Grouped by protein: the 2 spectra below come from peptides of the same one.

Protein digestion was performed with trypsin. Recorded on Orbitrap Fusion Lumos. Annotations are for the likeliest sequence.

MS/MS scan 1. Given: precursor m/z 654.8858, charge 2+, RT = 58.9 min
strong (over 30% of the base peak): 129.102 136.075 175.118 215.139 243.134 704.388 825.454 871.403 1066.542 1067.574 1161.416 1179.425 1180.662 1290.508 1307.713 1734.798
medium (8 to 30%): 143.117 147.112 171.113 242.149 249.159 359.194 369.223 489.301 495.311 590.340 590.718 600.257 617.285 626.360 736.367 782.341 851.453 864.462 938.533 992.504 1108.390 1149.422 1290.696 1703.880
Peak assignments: 175.118 is y1; 369.223 is y3; 825.454 is y7; 938.533 is y8; 1067.574 is y9; 1180.662 is y10
Best hit: KLEISQLQPPR
ID confidence: 0.99
Another precursor seems to contribute: LETNFNTLQTK (2+), giving 147.112 is y1; 243.134 is b2; 489.301 is y4; 704.388 is y6; 851.453 is y7; 1066.542 is y9

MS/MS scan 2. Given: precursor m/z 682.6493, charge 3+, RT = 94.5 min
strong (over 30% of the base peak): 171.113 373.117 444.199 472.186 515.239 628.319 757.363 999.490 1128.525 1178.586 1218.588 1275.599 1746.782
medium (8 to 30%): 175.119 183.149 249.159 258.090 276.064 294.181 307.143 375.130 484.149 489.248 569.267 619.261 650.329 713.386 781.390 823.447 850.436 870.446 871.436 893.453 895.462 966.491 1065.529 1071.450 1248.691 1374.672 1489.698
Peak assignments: 171.113 is b2; 258.090 is internal PC[Carbamidomethyl]; 276.064 is internal C[Carbamidomethyl]D; 307.143 is y2; 373.117 is internal PC[Carbamidomethyl]D; 375.130 is internal C[Carbamidomethyl]DV; 444.199 is y3; 472.186 is internal PC[Carbamidomethyl]DV; 515.239 is y4; 628.319 is y5; 757.363 is y6; 870.446 is y7; 999.490 is y8; 1128.525 is y9; 1275.599 is y10; 1374.672 is y11; 1489.698 is y12; 1746.782 is y14
Best hit: GLEPC[Carbamidomethyl]DVFEELEIAHC[Carbamidomethyl]K
ID confidence: 0.99

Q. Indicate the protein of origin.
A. Uncharacterized protein (g.46429, A0A1B6GD24, Cuerna arida).

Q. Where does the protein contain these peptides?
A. KLEISQLQPPR (79-89), GLEPCDVFEELEIAHCK (185-201).

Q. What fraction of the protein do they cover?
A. 28 of its 395 residues (7%).